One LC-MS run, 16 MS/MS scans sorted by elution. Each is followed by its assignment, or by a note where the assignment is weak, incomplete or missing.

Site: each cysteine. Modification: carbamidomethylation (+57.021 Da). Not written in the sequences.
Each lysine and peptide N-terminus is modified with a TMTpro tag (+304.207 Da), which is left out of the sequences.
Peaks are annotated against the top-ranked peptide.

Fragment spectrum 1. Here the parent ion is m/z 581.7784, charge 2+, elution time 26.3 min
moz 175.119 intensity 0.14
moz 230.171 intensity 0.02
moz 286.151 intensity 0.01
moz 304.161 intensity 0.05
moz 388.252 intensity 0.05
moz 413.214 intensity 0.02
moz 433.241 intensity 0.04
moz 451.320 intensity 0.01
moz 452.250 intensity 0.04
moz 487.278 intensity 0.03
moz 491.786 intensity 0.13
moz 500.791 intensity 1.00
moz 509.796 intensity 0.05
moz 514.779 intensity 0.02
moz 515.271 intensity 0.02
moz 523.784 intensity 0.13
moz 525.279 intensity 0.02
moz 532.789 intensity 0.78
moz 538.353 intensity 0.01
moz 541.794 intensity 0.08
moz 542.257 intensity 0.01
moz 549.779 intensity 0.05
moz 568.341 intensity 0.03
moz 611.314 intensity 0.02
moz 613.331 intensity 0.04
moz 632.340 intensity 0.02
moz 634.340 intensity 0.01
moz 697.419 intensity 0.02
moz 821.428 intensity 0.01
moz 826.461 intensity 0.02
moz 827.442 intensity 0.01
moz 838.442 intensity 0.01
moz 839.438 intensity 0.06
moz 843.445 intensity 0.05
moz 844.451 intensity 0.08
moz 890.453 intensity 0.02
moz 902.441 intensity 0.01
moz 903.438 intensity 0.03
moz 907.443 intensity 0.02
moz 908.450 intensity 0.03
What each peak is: -
Ranked matches: no reliable match

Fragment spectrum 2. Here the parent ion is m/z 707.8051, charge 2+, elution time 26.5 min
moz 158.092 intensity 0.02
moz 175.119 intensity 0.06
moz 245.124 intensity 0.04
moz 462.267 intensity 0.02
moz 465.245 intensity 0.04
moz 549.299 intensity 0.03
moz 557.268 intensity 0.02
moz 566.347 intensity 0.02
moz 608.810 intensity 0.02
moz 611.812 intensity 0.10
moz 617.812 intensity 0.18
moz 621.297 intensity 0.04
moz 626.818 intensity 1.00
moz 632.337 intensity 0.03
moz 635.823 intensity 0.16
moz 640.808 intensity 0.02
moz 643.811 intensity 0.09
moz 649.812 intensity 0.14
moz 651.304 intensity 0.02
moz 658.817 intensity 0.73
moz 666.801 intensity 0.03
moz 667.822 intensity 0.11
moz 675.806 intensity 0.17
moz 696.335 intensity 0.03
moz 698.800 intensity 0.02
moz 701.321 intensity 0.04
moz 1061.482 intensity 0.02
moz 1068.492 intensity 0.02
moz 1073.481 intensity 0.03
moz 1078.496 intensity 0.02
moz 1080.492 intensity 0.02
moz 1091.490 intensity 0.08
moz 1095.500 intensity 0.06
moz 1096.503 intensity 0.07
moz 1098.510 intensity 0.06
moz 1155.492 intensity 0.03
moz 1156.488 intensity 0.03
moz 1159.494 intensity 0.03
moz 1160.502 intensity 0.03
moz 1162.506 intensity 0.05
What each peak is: 175.119 y1 | 462.267 y4 | 549.299 y5 | 696.335 y6 | 465.245 b1 | 158.092 y1-NH3 | 245.124 y2-NH3 | 632.337 y6-CH4SO | 621.297 b3-H3PO4 | 658.817 precursor-H3PO4++ | 675.806 precursor-CH4SO++ | 698.800 precursor-H2O++
Ranked matches:
#1 CSS(+79.97)M(+15.99)SSLSR: low, 60%
#2 CS(+79.97)SM(+15.99)SSLSR: low, 40%
Protein match: Protein transport protein Sec16A (SEC16A, O15027)

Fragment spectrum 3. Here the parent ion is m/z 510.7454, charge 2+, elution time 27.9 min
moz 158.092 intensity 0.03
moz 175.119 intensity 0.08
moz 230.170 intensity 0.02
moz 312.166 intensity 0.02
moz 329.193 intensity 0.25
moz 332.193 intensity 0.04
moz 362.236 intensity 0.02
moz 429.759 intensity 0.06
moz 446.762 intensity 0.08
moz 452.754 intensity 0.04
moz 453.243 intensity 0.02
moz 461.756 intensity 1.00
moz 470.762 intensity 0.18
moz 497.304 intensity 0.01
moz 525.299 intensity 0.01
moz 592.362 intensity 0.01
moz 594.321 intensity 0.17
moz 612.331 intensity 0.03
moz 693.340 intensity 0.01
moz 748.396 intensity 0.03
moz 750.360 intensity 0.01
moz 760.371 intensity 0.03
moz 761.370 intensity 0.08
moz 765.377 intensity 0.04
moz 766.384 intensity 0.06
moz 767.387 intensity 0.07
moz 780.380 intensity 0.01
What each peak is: -
Ranked matches: no peptide assigned

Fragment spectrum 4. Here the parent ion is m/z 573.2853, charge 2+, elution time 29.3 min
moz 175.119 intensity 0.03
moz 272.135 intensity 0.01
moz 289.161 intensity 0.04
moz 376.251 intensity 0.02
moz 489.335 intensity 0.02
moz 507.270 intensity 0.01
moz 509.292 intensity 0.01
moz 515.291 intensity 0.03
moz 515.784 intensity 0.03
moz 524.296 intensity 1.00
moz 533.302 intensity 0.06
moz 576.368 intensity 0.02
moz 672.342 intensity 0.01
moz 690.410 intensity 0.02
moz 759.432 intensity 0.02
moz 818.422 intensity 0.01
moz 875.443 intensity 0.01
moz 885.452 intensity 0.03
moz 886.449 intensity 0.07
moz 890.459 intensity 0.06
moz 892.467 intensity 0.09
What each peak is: 175.119 y1 | 289.161 y2 | 376.251 b1 | 489.335 b2 | 576.368 b3 | 690.410 b4 | 272.135 y2-NH3 | 672.342 y6-H3PO4 | 759.432 b5-H3PO4 | 524.296 precursor-H3PO4++
Ranked matches:
#1 ALSNS(+79.97)NR: fairly high, 95%
Theoretical neutral mass: 1144.5562 Da; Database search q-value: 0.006; Protein match: Serine/threonine-protein kinase MRCK beta (CDC42BPB, Q9Y5S2)

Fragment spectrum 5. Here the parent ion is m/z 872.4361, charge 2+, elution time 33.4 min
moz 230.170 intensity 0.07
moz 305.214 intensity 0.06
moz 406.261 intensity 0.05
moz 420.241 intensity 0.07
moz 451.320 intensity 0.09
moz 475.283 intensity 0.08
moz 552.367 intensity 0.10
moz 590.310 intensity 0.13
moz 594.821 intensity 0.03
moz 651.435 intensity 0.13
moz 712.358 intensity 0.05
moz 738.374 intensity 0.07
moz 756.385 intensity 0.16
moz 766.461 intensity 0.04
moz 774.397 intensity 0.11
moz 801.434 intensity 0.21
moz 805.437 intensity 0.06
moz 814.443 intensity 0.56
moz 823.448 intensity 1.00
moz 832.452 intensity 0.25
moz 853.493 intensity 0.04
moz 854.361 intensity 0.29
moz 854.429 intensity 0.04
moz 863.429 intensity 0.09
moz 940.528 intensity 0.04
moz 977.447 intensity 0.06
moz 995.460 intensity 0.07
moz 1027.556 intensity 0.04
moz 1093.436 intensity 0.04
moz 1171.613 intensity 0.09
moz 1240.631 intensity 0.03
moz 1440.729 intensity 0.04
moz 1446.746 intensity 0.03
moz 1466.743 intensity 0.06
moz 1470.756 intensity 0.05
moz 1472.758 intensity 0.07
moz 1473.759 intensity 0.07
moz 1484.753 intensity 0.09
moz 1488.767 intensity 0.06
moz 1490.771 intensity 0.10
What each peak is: 451.320 y1 | 552.367 y2 | 651.435 y3 | 766.461 y4 | 853.493 y5 | 940.528 y6 | 1027.556 y7 | 1171.613 y9 | 406.261 b1 | 1093.436 b8 | 1240.631 y10-H3PO4 | 475.283 b2-H3PO4 | 995.460 b8-H3PO4 | 823.448 precursor-H3PO4++ | 863.429 precursor-H2O++ | 305.214 whole tag
Ranked matches:
#1 TS(+79.97)GSSSSDVTK: fairly high, 95%
Theoretical neutral mass: 1742.8585 Da; Protein match: Cytospin-B (SPECC1, Q5M775)

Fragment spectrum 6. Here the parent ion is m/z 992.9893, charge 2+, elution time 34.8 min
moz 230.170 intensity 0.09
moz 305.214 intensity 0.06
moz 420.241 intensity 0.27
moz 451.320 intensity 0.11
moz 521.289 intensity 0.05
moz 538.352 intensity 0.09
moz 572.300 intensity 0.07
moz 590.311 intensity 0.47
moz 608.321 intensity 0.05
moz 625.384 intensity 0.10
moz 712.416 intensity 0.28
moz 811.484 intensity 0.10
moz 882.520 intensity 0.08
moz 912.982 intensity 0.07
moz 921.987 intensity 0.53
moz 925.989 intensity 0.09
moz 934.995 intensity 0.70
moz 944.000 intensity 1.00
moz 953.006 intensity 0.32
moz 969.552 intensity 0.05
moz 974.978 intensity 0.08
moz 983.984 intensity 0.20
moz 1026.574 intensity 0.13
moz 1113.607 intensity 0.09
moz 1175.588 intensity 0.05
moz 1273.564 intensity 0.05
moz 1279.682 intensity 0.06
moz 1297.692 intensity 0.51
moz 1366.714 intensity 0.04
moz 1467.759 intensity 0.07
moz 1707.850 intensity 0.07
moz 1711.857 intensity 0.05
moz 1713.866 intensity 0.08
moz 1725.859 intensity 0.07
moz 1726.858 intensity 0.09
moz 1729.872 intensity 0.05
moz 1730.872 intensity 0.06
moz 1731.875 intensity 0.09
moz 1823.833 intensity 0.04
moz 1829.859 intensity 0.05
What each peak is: 451.320 y1 | 538.352 y2 | 625.384 y3 | 712.416 y4 | 811.484 y5 | 882.520 y6 | 969.552 y7 | 1026.574 y8 | 1113.607 y9 | 1297.692 y11 | 420.241 b1 | 521.289 b2 | 1273.564 b10 | 1279.682 y11-H2O | 1366.714 y12-H3PO4 | 1467.759 y13-H3PO4 | 590.311 b3-H3PO4 | 1175.588 b10-H3PO4 | 944.000 precursor-H3PO4++ | 983.984 precursor-H2O++ | 305.214 whole tag
Ranked matches:
#1 DTS(+79.97)PSSGSAVSSSK: low, 60%
#2 DTSPS(+79.97)SGSAVSSSK: very low, 35%
Protein match: Periphilin-1 (PPHLN1, Q8NEY8)

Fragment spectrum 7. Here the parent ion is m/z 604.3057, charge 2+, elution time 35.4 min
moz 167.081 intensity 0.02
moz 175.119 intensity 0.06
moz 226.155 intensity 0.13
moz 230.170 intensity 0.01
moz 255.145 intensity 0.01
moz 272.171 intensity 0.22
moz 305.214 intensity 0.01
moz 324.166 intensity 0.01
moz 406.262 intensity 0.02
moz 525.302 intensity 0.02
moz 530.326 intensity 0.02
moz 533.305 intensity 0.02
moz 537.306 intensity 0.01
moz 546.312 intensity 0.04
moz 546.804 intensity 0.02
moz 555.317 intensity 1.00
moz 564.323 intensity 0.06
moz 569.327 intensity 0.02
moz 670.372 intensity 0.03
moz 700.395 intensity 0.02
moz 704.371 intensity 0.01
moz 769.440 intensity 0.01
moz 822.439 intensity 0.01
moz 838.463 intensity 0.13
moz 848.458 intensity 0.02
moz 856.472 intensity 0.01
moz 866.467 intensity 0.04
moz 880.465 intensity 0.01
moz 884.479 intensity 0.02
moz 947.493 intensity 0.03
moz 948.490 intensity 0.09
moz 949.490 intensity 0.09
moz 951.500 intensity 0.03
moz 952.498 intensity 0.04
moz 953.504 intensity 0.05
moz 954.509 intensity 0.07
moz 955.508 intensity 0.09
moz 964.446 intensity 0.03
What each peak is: 175.119 y1 | 272.171 y2 | 406.262 b1 | 569.327 b2 | 670.372 b3 | 769.440 b4 | 255.145 y2-NH3 | 704.371 y6-H3PO4 | 838.463 b5-H3PO4 | 555.317 precursor-H3PO4++ | 305.214 whole tag
Ranked matches:
#1 TYTVS(+79.97)PR: fairly high, 85%
Theoretical neutral mass: 1206.5970 Da; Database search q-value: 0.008; Protein match: G protein-regulated inducer of neurite outgrowth 1 (GPRIN1, Q7Z2K8)

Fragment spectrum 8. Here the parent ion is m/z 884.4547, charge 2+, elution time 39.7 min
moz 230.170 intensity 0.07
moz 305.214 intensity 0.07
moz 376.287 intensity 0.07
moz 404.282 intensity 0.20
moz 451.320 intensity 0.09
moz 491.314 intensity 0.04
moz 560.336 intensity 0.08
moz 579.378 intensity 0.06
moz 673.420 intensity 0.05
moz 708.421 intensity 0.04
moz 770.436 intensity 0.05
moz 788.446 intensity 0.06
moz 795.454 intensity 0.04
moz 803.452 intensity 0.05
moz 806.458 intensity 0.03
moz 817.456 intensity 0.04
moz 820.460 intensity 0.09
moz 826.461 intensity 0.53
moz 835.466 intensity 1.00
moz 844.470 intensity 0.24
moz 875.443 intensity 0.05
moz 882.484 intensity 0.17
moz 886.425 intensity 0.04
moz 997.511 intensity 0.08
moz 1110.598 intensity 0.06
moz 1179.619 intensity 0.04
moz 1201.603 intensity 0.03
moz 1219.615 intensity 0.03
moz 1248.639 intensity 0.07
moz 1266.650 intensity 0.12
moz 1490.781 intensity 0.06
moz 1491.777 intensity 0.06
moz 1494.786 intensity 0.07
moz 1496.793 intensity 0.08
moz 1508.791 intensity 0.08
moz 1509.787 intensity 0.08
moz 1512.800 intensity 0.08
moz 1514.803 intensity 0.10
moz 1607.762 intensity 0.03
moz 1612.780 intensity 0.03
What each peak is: 451.320 y1 | 579.378 y2 | 708.421 y3 | 795.454 y4 | 882.484 y5 | 997.511 y6 | 1110.598 y7 | 404.282 b1 | 491.314 b2 | 886.425 b5 | 1179.619 y8-H3PO4 | 1266.650 y9-H3PO4 | 560.336 b3-H3PO4 | 673.420 b4-H3PO4 | 788.446 b5-H3PO4 | 1219.615 b9-H3PO4 | 376.287 a1 | 835.466 precursor-H3PO4++ | 875.443 precursor-H2O++ | 305.214 whole tag
Ranked matches:
#1 VSS(+79.97)IDSSEQK: high, 98%
Theoretical neutral mass: 1766.8949 Da; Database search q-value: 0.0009; Protein match: Rho GTPase-activating protein 12 (ARHGAP12, Q8IWW6)

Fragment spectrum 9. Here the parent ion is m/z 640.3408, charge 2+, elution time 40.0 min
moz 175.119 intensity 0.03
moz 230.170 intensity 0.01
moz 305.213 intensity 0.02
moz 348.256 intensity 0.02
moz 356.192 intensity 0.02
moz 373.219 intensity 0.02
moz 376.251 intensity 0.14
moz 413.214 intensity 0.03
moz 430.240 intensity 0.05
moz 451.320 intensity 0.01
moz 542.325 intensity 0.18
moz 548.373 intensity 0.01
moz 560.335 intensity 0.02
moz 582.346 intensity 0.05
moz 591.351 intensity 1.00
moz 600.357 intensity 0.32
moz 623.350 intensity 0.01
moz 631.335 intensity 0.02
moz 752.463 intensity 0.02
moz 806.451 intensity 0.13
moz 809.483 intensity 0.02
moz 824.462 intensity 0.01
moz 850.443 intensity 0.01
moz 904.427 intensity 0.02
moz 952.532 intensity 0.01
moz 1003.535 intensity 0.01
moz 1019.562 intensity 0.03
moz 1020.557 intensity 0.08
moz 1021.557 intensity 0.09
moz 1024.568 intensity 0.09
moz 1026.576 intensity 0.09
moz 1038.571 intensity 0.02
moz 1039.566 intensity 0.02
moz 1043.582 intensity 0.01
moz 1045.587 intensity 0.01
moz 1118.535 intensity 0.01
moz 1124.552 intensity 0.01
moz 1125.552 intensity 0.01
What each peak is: 175.119 y1 | 373.219 y3 | 430.240 y4 | 904.427 y8 | 376.251 b1 | 850.443 b5 | 356.192 y3-NH3 | 413.214 y4-NH3 | 623.350 y6-NH3 | 806.451 y8-H3PO4 | 542.325 b3-H3PO4 | 752.463 b5-H3PO4 | 809.483 b6-H3PO4 | 348.256 a1 | 591.351 precursor-H3PO4++ | 631.335 precursor-H2O++ | 305.213 whole tag
Ranked matches:
#1 APS(+79.97)PLGPTR: fairly high, 85%
Theoretical neutral mass: 1278.6658 Da; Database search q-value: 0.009; Protein match: Fanconi anemia core complex-associated protein 100 (FAAP100, Q0VG06)

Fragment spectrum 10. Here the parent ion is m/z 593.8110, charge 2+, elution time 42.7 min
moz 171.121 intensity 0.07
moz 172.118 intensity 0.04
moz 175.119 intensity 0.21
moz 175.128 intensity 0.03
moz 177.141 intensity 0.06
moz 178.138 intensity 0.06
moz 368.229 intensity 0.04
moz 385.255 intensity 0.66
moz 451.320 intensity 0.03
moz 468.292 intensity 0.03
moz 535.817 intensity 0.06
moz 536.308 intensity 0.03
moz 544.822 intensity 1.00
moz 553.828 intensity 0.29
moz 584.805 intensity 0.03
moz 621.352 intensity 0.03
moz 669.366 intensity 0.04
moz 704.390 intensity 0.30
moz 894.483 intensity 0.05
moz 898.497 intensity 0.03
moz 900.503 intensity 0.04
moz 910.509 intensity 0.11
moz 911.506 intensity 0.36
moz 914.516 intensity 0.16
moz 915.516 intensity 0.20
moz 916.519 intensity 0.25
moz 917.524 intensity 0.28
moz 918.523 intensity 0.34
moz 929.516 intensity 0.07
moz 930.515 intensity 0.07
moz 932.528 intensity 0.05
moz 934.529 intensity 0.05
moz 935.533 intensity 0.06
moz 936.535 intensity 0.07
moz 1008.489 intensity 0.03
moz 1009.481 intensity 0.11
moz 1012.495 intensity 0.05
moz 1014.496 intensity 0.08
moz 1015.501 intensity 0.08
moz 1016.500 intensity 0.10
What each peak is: -
Ranked matches: no reliable match

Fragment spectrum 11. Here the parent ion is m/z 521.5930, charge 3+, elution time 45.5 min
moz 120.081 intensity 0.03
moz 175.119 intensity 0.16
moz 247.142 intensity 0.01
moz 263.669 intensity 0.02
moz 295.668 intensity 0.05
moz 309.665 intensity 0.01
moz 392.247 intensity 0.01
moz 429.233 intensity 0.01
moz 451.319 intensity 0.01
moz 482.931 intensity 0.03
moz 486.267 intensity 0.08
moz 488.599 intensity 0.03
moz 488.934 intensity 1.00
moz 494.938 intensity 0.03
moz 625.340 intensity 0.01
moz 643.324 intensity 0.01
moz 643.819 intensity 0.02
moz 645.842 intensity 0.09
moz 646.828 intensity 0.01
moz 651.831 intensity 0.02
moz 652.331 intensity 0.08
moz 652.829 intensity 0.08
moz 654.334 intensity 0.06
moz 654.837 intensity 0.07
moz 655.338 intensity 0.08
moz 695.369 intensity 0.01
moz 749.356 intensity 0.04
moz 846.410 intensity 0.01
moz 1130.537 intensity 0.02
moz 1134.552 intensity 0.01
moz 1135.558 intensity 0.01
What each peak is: 175.119 y1 | 486.267 y4 | 429.233 y7++ | 392.247 b1 | 625.340 y5-NH3 | 695.369 b4-H3PO4 | 645.842 b9-H3PO4++ | 488.934 precursor-H3PO4+++ | 120.081 Imm-F
Ranked matches:
#1 SFS(+79.97)SQRPVDR: medium, 75%

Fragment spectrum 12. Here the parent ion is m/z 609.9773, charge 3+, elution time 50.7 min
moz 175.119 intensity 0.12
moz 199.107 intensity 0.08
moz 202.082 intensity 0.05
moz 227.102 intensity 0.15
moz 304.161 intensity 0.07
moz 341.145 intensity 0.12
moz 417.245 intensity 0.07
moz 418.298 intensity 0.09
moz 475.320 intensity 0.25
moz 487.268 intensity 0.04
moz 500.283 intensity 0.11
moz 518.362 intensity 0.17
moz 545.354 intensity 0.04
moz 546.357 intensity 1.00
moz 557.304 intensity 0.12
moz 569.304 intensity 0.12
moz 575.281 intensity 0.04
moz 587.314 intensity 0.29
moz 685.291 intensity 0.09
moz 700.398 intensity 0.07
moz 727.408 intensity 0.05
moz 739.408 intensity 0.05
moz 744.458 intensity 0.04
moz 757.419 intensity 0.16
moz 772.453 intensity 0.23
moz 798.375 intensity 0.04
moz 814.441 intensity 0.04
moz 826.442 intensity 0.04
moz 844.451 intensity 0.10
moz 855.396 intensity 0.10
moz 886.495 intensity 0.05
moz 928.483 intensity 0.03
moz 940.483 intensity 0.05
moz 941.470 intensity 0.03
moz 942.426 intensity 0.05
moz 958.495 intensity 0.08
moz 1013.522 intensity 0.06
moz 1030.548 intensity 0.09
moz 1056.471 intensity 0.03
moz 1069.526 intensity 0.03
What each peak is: 175.119 y1 | 304.161 y2 | 417.245 y3 | 685.291 y5 | 798.375 y6 | 855.396 y7 | 942.426 y8 | 1056.471 y9 | 418.298 b1 | 475.320 b2 | 546.357 b3 | 772.453 b5 | 886.495 b6 | 1030.548 b8 | 500.283 y4-H3PO4 | 587.314 y5-H3PO4 | 700.398 y6-H3PO4 | 757.419 y7-H3PO4 | 844.451 y8-H3PO4 | 958.495 y9-H3PO4 | 1013.522 b8-NH3 | 518.362 a3 | 744.458 a5 | 199.107 PE-CO internal | 202.082 NS internal | 227.102 PE internal | 341.145 PEN internal
Ranked matches:
#1 LGAPENSGIST(+79.97)LER: fairly high, 85%
#2 LGAPENSGIS(+79.97)TLER: very low, 10%
Theoretical neutral mass: 1826.9100 Da; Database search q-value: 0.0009; Protein match: FERM, ARHGEF and pleckstrin domain-containing protein 1 (FARP1, Q9Y4F1)

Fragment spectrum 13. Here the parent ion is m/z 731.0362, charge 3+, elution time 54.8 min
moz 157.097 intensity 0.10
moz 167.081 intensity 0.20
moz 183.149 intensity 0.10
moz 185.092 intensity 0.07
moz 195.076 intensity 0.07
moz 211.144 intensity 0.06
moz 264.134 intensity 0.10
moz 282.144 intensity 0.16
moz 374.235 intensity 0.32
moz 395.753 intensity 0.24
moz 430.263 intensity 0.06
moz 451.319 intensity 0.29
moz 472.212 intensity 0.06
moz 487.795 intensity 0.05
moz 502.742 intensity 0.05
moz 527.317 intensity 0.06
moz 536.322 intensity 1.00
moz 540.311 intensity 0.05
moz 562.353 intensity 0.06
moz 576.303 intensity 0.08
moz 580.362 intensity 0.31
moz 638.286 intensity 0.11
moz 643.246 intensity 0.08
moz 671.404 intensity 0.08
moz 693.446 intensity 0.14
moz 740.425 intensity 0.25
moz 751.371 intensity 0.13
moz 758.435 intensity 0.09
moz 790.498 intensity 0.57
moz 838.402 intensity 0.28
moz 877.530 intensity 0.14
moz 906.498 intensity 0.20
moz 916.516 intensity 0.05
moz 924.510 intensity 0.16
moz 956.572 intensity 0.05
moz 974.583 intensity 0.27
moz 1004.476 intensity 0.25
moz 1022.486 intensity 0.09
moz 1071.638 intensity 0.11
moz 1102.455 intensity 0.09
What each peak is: 451.319 y1 | 580.362 y2 | 693.446 y3 | 790.498 y4 | 395.753 y4++ | 877.530 y5 | 974.583 y6 | 487.795 y6++ | 1071.638 y7 | 536.322 y7++ | 472.212 b1 | 562.353 y2-H2O | 430.263 y5-H2O++ | 956.572 y6-H2O | 527.317 y7-H2O++ | 638.286 b3-H2O | 671.404 b4-H3PO4 | 751.371 b4-H2O | 838.402 b5-H3PO4 | 1022.486 b7-H3PO4 | 1102.455 b7-H2O | 157.097 PS-CO internal | 167.081 PS-H2O internal | 183.149 PL-CO internal | 185.092 PS internal | 211.144 PL internal | 264.134 PSP-H2O internal | 282.144 PSP internal
Ranked matches:
#1 S(+79.97)PSLS(+79.97)PSPPSPLEK: low, 55%
#2 S(+79.97)PSLSPS(+79.97)PPSPLEK: low, 40%
Protein match: Microtubule-associated protein 1B (MAP1B, P46821)

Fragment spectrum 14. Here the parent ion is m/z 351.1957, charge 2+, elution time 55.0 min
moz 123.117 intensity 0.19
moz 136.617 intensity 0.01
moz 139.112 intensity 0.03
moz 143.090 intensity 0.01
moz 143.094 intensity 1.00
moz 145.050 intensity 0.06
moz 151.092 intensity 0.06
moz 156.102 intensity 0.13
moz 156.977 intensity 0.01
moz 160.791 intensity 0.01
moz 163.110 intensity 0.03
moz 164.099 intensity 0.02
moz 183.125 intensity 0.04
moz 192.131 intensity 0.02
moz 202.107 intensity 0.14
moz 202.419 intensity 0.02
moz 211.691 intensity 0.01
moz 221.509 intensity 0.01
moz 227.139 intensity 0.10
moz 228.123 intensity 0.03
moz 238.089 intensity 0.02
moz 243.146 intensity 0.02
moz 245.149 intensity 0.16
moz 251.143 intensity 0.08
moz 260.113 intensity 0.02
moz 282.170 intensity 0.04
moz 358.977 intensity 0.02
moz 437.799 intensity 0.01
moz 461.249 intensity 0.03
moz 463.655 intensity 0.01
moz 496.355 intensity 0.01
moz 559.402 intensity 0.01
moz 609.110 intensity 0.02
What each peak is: -
Ranked matches: unknown

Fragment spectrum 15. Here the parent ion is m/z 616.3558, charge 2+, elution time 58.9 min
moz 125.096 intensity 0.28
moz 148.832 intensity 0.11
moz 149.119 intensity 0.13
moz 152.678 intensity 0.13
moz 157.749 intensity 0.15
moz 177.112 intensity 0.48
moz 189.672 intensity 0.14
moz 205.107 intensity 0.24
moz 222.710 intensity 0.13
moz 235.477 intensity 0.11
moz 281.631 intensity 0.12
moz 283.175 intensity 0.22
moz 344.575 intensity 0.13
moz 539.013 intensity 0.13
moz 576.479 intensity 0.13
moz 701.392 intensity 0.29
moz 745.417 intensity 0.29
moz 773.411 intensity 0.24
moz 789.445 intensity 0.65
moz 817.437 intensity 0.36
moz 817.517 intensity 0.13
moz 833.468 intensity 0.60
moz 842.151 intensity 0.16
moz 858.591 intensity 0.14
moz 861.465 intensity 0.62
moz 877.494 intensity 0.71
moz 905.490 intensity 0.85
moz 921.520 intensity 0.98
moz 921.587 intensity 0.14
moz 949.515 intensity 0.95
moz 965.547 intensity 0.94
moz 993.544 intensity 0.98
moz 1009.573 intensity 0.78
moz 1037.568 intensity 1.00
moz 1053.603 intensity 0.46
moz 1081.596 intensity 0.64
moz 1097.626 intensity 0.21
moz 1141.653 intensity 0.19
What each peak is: -
Ranked matches: not identified

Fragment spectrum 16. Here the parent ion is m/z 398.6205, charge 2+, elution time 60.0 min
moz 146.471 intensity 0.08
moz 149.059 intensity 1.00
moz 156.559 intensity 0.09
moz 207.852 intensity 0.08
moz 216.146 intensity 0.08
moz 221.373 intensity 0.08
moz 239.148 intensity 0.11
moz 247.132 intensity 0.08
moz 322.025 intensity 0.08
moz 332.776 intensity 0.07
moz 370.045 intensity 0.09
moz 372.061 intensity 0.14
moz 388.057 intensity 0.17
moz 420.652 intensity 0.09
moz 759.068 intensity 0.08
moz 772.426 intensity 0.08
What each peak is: -
Ranked matches: no confident match

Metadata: Derived from Homo sapiens. Peptides were produced with trypsin as the protease. Instrument and fragmentation method: Orbitrap Ascend, HCD.